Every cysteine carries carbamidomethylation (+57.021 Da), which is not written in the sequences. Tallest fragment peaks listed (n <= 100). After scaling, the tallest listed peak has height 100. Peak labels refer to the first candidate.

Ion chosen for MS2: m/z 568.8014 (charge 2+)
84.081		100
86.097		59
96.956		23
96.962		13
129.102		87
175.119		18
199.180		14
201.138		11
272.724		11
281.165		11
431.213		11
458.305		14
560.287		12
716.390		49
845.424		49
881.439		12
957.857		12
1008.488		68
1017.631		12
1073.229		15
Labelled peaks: no ion series assigned
Possible peptides: not identified
Measured neutral mass: 1135.588 Da

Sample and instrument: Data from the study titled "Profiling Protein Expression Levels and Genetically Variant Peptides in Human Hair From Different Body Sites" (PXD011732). The sample was sourced from Homo sapiens. The peptides come from proteins digested with trypsin. The instrument was Q Exactive, and the fragmentation method was HCD.